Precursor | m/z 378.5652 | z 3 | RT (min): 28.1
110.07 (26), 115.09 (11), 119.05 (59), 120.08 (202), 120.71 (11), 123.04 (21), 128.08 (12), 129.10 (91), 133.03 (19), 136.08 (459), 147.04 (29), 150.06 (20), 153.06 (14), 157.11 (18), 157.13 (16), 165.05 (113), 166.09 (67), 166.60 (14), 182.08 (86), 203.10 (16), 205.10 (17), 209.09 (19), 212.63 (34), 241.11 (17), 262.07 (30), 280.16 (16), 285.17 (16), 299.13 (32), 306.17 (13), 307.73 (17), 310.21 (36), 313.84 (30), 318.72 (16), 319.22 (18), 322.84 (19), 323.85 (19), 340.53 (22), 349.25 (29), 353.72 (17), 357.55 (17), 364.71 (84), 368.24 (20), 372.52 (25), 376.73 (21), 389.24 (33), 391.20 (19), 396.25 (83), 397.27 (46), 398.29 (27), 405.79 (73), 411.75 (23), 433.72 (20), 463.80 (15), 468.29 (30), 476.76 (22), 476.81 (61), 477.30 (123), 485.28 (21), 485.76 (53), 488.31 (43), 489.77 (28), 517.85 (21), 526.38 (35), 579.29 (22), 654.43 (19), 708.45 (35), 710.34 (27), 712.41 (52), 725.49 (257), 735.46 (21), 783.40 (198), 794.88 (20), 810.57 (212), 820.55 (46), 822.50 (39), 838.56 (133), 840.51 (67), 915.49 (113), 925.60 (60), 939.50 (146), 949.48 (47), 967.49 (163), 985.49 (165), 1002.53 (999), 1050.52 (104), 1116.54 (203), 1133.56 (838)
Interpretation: RKLKQAINY
P(correct): 99%
Other possibilities: none close
Modifications: none | Error: +1.8 ppm | Intensity explained: 21% | Bond coverage: 5 of 8 | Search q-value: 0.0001 | Source protein: E3 SUMO-protein ligase ZNF451 (ZNF451, Q9Y4E5) | Protein's organism: Homo sapiens | Precursor neutral mass: 1132.674 Da | Order not fixed by the main ion series: R1-L3, Q5-A6
Identified fragments:
m/z 136.08: Imm-Y
m/z 725.49: b(6)
m/z 810.57: a(7)
m/z 838.56: b(7)
m/z 182.08: y(1)
m/z 476.81: b(8)(2+)
m/z 820.55: b(7)-H2O
m/z 526.38: b(4)
m/z 708.45: b(6)-NH3
m/z 468.29: b(8)-NH3(2+)
m/z 398.29: b(3)
m/z 318.72: b(5)-H2O(2+)

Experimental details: Source species: Homo sapiens. Experimental condition: material: primary tumor tissue (colon); clinical group: colorectal adenocarcinoma; extract: HLA class I peptides (W6/32 immunoprecipitation). Keep in mind that nobody digested this sample with a protease before measuring it. Measured on Orbitrap Ascend.